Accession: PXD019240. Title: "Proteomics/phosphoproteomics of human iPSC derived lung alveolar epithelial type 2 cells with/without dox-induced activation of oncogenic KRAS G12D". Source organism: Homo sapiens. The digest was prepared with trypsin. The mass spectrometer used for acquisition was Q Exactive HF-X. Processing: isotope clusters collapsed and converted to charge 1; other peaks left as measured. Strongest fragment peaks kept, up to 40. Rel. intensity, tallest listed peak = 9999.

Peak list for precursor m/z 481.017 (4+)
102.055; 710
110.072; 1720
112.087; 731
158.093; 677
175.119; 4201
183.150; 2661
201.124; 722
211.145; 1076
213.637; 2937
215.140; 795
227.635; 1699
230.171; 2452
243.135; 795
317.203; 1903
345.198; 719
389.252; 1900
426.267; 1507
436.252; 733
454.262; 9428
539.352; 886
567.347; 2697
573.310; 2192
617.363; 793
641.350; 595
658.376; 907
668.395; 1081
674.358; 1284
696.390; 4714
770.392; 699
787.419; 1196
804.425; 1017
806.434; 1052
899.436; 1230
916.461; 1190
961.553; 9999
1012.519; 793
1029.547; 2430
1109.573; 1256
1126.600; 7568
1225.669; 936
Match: [TMT6plex]-SHLEVPLEENVNRR
P(correct): 0.99
Alternatives: n/a
Modifications: a TMT 6/10/11-plex tag on the N-terminus; Molecular formula: C79[13C]4H138N25[15N]O26; Calculated mass: 1920.0380 Da; Share of listed intensity explained: 72%; Bond coverage: 10 of 13; Protein match: Coiled-coil domain-containing protein 124 (CCDC124, Q96CT7)
Ion assignments:
m/z 175.119: y1
m/z 658.376: y5
m/z 787.419: y6
m/z 916.461: y7
m/z 1029.547: y8
m/z 1126.600: y9
m/z 1225.669: y10
m/z 317.203: b1
m/z 454.262: b2
m/z 227.635: b2^2
m/z 567.347: b3
m/z 696.390: b4
m/z 158.093: y1-NH3
m/z 641.350: y5-NH3
m/z 770.392: y6-NH3
m/z 899.436: y7-NH3
m/z 1012.519: y8-NH3
m/z 1109.573: y9-NH3
m/z 436.252: b2-H2O
m/z 426.267: a2
m/z 539.352: a3
m/z 668.395: a4
m/z 183.150: PL-CO internal
m/z 211.145: PL internal
m/z 215.140: LE-CO internal
m/z 243.135: LE internal
m/z 102.055: Imm-E
m/z 110.072: Imm-H
m/z 112.087: Imm-R-NH3
m/z 230.171: tag ion